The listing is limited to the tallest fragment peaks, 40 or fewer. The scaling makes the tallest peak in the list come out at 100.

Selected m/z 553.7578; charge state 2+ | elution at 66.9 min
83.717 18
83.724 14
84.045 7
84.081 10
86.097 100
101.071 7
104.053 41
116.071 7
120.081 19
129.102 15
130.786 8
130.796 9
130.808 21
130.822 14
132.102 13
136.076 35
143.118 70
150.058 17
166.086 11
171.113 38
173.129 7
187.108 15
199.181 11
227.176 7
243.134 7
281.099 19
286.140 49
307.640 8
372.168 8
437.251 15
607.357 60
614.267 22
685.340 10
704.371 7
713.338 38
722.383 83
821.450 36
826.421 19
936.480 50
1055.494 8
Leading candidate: SHFNQVIMM, 99%
Mods: none
Elemental formula: C48H75N13O13S2
Error: -3.5 ppm
Share of listed intensity explained: 33%
Backbone bonds with an ion: 5 of 8
Residues the ladder does not order: S1-F3, N4-Q5
Peak labels: Imm-Q-NH3 84.045 | Imm-L/I 86.097 | Imm-Q 101.071 | Imm-M 104.053 | Imm-F 120.081 | y1+ 150.058 | y2+ 281.099 | b5++ 307.640 | b3+ 372.168 | b5+ 614.267 | a6+ 685.340 | b6+ 713.338 | b7+ 826.421
Another precursor seems to contribute: GLDVDGIYRV/2 at m/z 553.80, with b2+ 171.113 | b3+ 286.140 | y3+ 437.251 | y5+ 607.357 | y6+ 722.383 | y7+ 821.450 | y8+ 936.480

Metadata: Taxonomy: Homo sapiens. Sample conditions: material: lung tumor tissue; clinical group: non-small cell lung carcinoma; extract: MHC class I immunoprecipitation (W6/32), eluted peptides. The workflow contained no protease digestion step. Acquisition instrument: orbitrap.